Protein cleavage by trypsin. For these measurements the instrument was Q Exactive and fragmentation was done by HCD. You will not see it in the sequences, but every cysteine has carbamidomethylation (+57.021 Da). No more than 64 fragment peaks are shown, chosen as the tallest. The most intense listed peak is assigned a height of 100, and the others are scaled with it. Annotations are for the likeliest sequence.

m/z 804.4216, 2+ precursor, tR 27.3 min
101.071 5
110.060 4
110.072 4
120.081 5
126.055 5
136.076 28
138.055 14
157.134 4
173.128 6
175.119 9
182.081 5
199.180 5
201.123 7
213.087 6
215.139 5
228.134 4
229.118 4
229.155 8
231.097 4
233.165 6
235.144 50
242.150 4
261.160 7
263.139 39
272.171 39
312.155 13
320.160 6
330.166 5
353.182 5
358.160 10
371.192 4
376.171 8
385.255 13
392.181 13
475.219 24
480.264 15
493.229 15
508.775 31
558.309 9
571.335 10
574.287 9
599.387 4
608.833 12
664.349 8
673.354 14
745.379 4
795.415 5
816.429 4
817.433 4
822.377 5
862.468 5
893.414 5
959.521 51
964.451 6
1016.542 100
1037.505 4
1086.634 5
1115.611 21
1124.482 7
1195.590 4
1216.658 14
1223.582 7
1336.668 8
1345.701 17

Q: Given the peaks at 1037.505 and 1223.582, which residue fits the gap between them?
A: It works out to 186.077, which fits tryptophan (W) (residue mass 186.079).

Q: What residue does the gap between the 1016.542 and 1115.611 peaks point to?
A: Measured gap 99.069 versus residue mass 99.068: a match to valine (V).

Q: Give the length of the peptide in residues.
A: 14 residues long.

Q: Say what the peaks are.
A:
* 175.12 = y1
* 272.17 = y2
* 385.26 = y3
* 571.34 = y4
* 862.47 = y7
* 959.52 = y8
* 480.26 = y8(2+)
* 1016.54 = y9
* 508.78 = y9(2+)
* 1115.61 = y10
* 558.31 = y10(2+)
* 1216.66 = y11
* 608.83 = y11(2+)
* 1345.70 = y12
* 673.35 = y12(2+)
* 263.14 = b2
* 392.18 = b3
* 493.23 = b4
* 1037.51 = b10
* 1223.58 = b11
* 1336.67 = b12
* 664.35 = y12-H2O(2+)
* 475.22 = b4-H2O
* 574.29 = b5-H2O
* 235.14 = a2
* 1195.59 = a11
* 795.42 = precursor-H2O(2+)
* 173.13 = int TV-CO
* 201.12 = int TV
* 213.09 = int ET-H2O
* 229.12 = int VE
* 231.10 = int ET
* 312.16 = int VET-H2O
* 330.17 = int VET
* 110.07 = imm(H)
* 136.08 = imm(Y)

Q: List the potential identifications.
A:
  YVETVGPGPHWIPR (0.99)

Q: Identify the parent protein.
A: Protein HflK (hflK, Q5ZY88), residues 91 to 104.

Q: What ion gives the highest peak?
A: At m/z 1016.542 the ion is y9, which denotes the last 9 residues (GPGPHWIPR), charge 1+.

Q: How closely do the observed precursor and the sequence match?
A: The deviation from the calculated m/z of 804.4201 is +1.9 ppm.

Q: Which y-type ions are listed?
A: y1, y2, y3, y4, y7, y8, y9, y10, y11 and y12.